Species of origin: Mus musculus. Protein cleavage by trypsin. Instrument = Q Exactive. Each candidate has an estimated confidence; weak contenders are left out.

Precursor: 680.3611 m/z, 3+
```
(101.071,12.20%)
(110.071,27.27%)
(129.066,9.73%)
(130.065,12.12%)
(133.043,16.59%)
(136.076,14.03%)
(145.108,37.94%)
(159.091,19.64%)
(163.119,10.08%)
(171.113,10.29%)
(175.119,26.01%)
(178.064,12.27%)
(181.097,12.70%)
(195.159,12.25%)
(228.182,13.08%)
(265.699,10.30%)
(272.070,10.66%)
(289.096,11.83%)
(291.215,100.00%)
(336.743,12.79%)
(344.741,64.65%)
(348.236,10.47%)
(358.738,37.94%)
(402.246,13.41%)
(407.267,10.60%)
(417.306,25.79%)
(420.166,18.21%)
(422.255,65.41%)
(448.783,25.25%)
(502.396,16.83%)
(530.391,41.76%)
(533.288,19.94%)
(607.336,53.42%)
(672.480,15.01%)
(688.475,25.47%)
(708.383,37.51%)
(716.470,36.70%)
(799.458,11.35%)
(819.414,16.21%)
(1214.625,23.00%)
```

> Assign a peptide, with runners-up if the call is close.
- (itraq4)-K(itraq4)IWPTEC(cam)QTGQMK(itraq4) (99%)

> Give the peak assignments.
- Imm-Q, 101.071
- Imm-C(cam), 133.043
- tag ion, 145.108
- Imm-W, 159.091
- b2++, 265.699
- int(C(cam)Q), 289.096
- y1, 291.215
- b3++, 358.738
- b4++, 407.267
- b1, 417.306
- y2, 422.255
- b5-H2O++, 448.783
- a2, 502.396
- b2, 530.391
- y3-NH3, 533.288
- y4, 607.336
- a3, 688.475
- y5, 708.383
- b3, 716.470
- y6-NH3, 819.414

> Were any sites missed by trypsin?
Missed sites: 1, after K1.

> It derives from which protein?
Cilia- and flagella-associated protein 52 (Cfap52, Q5F201), residues 193 to 205.

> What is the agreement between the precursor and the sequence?
We calculate m/z 680.3641, so the error is -4.4 ppm.

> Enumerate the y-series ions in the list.
y1, y2, y4 and y5.